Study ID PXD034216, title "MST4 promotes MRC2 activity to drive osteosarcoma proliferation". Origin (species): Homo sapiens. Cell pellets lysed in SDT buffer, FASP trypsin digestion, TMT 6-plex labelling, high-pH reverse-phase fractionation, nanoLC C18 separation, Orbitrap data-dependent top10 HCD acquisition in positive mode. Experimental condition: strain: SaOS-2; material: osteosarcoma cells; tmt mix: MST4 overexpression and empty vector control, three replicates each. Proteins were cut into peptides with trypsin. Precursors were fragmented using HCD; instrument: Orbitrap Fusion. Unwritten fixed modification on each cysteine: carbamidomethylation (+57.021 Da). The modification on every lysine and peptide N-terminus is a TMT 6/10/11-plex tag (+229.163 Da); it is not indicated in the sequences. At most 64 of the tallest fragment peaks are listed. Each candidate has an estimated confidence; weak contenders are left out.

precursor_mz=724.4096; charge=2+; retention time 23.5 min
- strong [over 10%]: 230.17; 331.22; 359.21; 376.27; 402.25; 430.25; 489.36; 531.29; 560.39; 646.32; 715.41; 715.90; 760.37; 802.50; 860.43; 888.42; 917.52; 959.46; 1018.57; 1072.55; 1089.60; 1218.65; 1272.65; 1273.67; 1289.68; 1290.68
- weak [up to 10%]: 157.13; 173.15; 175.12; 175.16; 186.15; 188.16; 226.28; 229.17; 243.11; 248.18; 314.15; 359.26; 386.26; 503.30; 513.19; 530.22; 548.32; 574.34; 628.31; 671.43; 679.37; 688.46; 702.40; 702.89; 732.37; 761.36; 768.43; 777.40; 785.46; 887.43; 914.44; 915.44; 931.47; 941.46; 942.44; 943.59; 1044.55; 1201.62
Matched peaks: y1 at 376.27 | y2 at 489.36 | y3 at 560.39 | y4 at 688.46 | y5 at 802.50 | y6 at 917.52 | y7 at 1018.57 | y8 at 1089.60 | b1 at 359.21 | b2 at 430.25 | b3 at 531.29 | b4 at 646.32 | b5 at 760.37 | b6 at 888.42 | b7 at 959.46 | b8 at 1072.55 | y4-NH3 at 671.43 | y5-NH3 at 785.46 | b4-H2O at 628.31 | b7-H2O at 941.46 | b7-NH3 at 942.44 | a1 at 331.22 | a2 at 402.25 | a3 at 503.30 | a5 at 732.37 | a7 at 931.47 | a8 at 1044.55 | precursor-H2O^2+ at 715.41 | precursor-NH3^2+ at 715.90 | internal-NQ at 243.11 | internal-NQA at 314.15 | cleaved tag at 230.17
Rank 1: EATDNQAIK (confidence 99%)
Molecular formula: C56[13C]8H108N14[15N]2O21
Monoisotopic mass: 1446.8084 Da
Share of listed intensity explained: 75%
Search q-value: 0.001
Protein match: Myotrophin (MTPN, P58546)
Position in protein: 106-114
Observed mass: 1446.805 Da
Peptide ends: one end was not made by the enzyme
Stretches of unproven order: none